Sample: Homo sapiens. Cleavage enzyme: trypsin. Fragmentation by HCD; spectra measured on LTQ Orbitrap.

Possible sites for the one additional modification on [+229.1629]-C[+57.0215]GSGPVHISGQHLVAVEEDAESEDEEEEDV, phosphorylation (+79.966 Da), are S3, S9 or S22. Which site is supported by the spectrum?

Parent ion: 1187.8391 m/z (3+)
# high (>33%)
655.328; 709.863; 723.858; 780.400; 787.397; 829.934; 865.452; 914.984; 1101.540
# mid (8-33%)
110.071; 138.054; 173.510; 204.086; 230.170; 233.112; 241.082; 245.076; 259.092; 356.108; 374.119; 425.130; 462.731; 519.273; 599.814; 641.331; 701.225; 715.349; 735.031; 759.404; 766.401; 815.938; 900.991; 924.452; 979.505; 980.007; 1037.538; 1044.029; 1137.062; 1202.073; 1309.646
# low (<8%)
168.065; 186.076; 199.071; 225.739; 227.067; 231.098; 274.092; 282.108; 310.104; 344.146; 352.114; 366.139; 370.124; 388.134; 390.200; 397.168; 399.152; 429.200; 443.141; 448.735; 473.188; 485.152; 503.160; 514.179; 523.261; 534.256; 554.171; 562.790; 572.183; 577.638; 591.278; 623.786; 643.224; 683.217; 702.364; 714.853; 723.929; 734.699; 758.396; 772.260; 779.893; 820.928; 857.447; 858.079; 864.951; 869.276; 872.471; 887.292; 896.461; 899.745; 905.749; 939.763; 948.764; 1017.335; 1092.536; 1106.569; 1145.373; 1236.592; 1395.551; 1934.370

[+229.1629]-C[+57.0215]GSGPVHISGQHLVAVEEDAES[+79.9663]EDEEEEDV, with S22 as the site. b12²⁺ at 723.858, b13²⁺ at 780.400 and b14²⁺ at 829.934 can be matched with the modification on S22, but not with it on S9. The ions b12²⁺ at 723.858, b13²⁺ at 780.400 and b14²⁺ at 829.934 fit S22 and not S3.

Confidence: almost certain
Interpreted peaks: y2 = 233.112, b1 = 390.200, b3 = 534.256, b4 = 591.278, b6 = 787.397, b7 = 924.452, b7²⁺ = 462.731, b8 = 1037.538, b8²⁺ = 519.273, b9²⁺ = 562.790, b11 = 1309.646, b11²⁺ = 655.328, b12²⁺ = 723.858, b13²⁺ = 780.400, b14²⁺ = 829.934, b15²⁺ = 865.452, b16²⁺ = 914.984, b17²⁺ = 979.505, b18²⁺ = 1044.029, b19²⁺ = 1101.540, b20²⁺ = 1137.062, y3-H2O = 344.146, y4-H2O = 473.188, b9-H2O = 1106.569, b12-H2O²⁺ = 714.853, b12-NH3²⁺ = 715.349, b14-H2O²⁺ = 820.928, b19-H2O²⁺ = 1092.536, a6 = 759.404, a7 = 896.461, int. ED-H2O = 227.067, int. EE-CO = 231.098, int. EE-H2O = 241.082, int. ED = 245.076, int. EE = 259.092, int. EED-H2O = 356.108, int. EEE-H2O = 370.124, int. EED = 374.119, int. EEE = 388.134, int. AVEE = 429.200, int. EDEE = 503.160, imm H = 110.071, tag ion = 230.170, b17²⁺+i = 980.007